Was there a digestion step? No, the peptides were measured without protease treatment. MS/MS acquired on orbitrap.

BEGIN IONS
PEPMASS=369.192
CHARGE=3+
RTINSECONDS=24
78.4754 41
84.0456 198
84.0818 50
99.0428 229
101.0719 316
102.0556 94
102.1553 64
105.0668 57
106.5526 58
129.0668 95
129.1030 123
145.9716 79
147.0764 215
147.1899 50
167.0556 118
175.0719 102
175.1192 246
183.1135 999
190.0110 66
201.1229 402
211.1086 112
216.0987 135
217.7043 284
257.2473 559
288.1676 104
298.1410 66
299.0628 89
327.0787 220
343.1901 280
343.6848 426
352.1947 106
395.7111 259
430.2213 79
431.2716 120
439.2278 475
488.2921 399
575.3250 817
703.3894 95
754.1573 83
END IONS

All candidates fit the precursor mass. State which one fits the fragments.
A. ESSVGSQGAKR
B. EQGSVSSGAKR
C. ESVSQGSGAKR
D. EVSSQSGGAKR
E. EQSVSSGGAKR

Which one? D, EVSSQSGGAKR. In terms of matched b and y ions, the counts are 4 for A, 2 for B, 7 for C, 9 for D and 5 for E.

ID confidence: 99%
Matched peaks: imm E-H2O 84.0456, imm K-NH3 84.0818, imm Q 101.0719, a1 102.0556, internal GA 129.0668, internal SS-CO 147.0764, internal SS 175.0719, y1 175.1192, a2 201.1229, b2-H2O 211.1086, internal SQ 216.0987, y6++ 288.1676, b3-H2O 298.1410, y7-H2O++ 343.1901, y7-NH3++ 343.6848, y7++ 352.1947, y8++ 395.7111, y9-H2O++ 430.2213, y4 431.2716, y9++ 439.2278, y5 488.2921, y6 575.3250, y7 703.3894